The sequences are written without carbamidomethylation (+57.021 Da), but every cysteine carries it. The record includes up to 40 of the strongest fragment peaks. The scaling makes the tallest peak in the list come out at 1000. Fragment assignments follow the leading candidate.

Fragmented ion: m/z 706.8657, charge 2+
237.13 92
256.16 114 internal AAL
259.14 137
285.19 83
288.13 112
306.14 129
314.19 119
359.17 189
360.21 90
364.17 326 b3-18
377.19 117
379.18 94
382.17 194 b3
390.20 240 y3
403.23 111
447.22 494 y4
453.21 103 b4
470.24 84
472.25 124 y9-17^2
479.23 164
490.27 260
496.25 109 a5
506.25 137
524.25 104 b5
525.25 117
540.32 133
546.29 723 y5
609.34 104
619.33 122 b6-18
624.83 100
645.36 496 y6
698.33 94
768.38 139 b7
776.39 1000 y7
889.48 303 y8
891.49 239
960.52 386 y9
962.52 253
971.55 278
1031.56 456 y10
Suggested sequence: FSFAALMVVGDQK
ID confidence: 0.99
Modified residues: none
Backbone bonds with an ion: 8 of 12
From protein: Small ribosomal subunit protein uS5 (rpsE, B8H4F1)
Location: 51-63
Protein's organism: Caulobacter vibrioides
Residues whose order the peaks leave open: F1-F3, D11-K13

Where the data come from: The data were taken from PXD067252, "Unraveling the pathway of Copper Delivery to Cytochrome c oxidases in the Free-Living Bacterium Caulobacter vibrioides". Biological source: Caulobacter vibrioides NA1000. Sample details: strain: NA1000; material: whole cells. The protein sample was treated with trypsin for digestion. Spectra from timsTOF Pro.